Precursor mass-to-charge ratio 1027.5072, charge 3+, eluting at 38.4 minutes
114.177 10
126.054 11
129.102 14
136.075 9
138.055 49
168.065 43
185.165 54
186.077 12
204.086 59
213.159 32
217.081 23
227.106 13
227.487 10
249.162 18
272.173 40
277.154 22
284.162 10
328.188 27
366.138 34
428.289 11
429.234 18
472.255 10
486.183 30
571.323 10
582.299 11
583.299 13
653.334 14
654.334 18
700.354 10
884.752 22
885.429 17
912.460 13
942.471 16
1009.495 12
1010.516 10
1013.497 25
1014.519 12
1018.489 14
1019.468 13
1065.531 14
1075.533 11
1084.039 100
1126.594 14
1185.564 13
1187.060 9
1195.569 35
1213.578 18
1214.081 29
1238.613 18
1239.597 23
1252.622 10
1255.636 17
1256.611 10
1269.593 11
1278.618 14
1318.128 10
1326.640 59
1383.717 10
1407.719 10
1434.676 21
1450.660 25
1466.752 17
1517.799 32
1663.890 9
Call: LVDTPEGSDPSAGQDVEKELANQEVAEPR, probability 90%
Modifications: none
Monoisotopic mass: 3079.4582 Da
Error: +13.5 ppm
Share of listed intensity explained: 48%
Cleavages seen: 14 of 28
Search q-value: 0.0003
Protein: LRR binding FLII interacting protein 1 (LRRFIP1, A0A3Q1MHP5)
Protein's organism: Bos taurus
Peak identities: a2 185.165, b2 213.159, int(DT) 217.081, y2 272.173, y5-H2O²⁺ 277.154, b3 328.188, b4 429.234, y4 472.255, int(PEGSD) 486.183, y5 571.323, y6 700.354, y8 942.471, y9 1013.497, y20-NH3²⁺ 1075.533, y20²⁺ 1084.039, y10 1126.594, y23²⁺ 1213.578, y23²⁺+i 1214.081, y11-NH3 1238.613, y11 1255.636, y24-NH3²⁺ 1269.593, y25-NH3²⁺ 1318.128, y25²⁺ 1326.640, y12 1383.717, y27²⁺ 1434.676

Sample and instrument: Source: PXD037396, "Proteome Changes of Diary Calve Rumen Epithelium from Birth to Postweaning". The sample derives from Bos taurus. Sample details: strain: Holstein; material: rumen epithelium. The digestion used trypsin. Instrument = Q Exactive HF; fragmentation = HCD.